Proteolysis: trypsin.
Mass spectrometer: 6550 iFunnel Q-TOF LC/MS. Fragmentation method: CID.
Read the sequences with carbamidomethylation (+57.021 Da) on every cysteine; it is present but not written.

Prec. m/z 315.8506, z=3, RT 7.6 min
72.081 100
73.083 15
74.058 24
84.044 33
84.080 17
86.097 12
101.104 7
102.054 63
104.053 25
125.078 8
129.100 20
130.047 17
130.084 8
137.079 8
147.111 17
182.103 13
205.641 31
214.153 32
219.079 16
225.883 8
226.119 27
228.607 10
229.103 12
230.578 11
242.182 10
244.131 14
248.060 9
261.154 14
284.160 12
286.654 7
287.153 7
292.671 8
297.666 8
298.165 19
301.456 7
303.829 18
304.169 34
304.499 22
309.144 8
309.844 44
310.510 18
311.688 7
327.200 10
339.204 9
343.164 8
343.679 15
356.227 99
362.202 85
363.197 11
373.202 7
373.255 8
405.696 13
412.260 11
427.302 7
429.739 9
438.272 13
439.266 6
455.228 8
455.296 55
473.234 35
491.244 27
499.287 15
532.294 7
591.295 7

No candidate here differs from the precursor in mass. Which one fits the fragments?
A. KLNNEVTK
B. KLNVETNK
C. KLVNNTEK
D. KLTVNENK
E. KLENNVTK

Result: B, KLNVETNK. Matching b and y ions: 3 for A, 8 for B, 4 for C, 3 for D and 2 for E.

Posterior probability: 99%
Marked peaks:
147.111,y1
74.058,y1^2
261.154,y2
362.202,y3
491.244,y4
242.182,b2
356.227,b3
455.296,b4
292.671,b5^2
129.100,y1-H2O
130.084,y1-NH3
244.131,y2-NH3
473.234,y4-H2O
286.654,y5-H2O^2
287.153,y5-NH3^2
343.679,y6-H2O^2
339.204,b3-NH3
438.272,b4-NH3
284.160,b5-NH3^2
427.302,a4
309.844,p-H2O^3
327.200,int. LNV
72.081,immonium V
84.044,immonium E-H2O
84.080,immonium K-NH3
86.097,immonium L/I
102.054,immonium E
73.083,immonium V iso1